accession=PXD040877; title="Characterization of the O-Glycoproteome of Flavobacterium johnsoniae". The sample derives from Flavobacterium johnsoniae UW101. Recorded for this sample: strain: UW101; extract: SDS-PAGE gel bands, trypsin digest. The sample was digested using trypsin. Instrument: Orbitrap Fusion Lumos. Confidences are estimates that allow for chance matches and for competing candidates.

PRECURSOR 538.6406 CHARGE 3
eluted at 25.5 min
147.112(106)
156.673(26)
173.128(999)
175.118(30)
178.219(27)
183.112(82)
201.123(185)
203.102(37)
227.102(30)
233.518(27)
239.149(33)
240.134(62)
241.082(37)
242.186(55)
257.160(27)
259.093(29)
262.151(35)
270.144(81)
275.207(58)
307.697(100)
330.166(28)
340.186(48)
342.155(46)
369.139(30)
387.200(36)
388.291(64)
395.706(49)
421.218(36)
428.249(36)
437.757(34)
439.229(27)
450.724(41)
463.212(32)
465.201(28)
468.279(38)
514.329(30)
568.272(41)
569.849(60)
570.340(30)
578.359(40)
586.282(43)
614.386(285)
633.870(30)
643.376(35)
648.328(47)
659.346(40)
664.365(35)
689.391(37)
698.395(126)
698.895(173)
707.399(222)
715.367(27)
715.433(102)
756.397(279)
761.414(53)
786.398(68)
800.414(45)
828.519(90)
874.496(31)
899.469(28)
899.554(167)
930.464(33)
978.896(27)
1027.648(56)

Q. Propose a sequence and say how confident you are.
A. SIEEQKALTPELKK
P(correct): 99%

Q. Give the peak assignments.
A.
- 173.128: a2
- 614.386: y5
- 707.399: y12^2
- 201.123: b2
- 899.554: y8
- 147.112: y1
- 715.433: y6
- 307.697: y5^2
- 828.519: y7
- 183.112: b2-H2O
- 786.398: b7
- 388.291: y3
- 569.849: y10-NH3^2
- 275.207: y2
- 1027.648: y9
- 242.186: int LK
- 340.186: int PEL
- 578.359: y10^2
- 468.279: int PELK
- 241.082: int EE-H2O
- 514.329: y9^2
- 633.870: y11-H2O^2
- 227.102: int PE
- 259.093: int EE
- 330.166: b3
- 257.160: int QK
- 715.367: b6

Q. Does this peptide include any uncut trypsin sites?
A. missed=2; after K6 and K13.

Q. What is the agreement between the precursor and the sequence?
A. From the calculated m/z, 538.6418, an error of -2.2 ppm follows.

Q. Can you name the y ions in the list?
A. y1, y2, y3, y5, y6, y7, y8, y9, y10 and y12.

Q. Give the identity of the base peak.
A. The identity of the m/z 173.128 peak is a2: the first 2 residues (SI), charge 1+, minus CO.